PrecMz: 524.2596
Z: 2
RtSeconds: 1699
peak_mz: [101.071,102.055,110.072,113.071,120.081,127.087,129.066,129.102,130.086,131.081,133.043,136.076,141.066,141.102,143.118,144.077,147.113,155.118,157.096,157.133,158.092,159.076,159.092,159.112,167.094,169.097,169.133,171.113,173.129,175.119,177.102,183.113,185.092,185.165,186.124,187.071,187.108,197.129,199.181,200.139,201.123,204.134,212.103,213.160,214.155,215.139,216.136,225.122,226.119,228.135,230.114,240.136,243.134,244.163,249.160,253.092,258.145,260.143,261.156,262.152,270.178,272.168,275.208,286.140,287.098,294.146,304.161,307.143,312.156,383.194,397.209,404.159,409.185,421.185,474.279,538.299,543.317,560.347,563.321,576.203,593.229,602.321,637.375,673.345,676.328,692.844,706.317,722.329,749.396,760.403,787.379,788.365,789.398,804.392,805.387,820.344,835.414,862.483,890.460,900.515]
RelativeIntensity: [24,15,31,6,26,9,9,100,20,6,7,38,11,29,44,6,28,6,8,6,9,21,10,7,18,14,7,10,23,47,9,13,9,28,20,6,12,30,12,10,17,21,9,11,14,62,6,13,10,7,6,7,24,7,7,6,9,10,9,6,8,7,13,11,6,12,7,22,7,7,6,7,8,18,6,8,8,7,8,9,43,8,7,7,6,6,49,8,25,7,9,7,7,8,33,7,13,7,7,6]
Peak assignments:
147.113	y1
307.143	y2
421.185	y3
593.229	y4
706.317	y5
805.387	y6
243.134	b2
129.102	y1-H2O
130.086	y1-NH3
404.159	y3-NH3
576.203	y4-NH3
787.379	y6-H2O
788.365	y6-NH3
225.122	b2-H2O
102.055	a1
215.139	a2
133.043	imm C(cam)
Candidates, best first: {"ELVLD[+57.0215]NC[+57.0215]K": "90%"}
Chemical formula: C43H74N12O16S; Calculated mass: 1046.5066 Da; Precursor mass error: -1.9 ppm; Bonds covered: 6 of 7; Protein match: Acidic leucine-rich nuclear phosphoprotein 32 family member (NANS, A0A5F5PXD0); Species: Equus caballus

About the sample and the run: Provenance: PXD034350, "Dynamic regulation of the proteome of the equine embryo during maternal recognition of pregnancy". The biological material was derived from Equus caballus. The enzyme used for digestion was trypsin. Mass spectrometer: Q Exactive HF. Fragmentation method: HCD.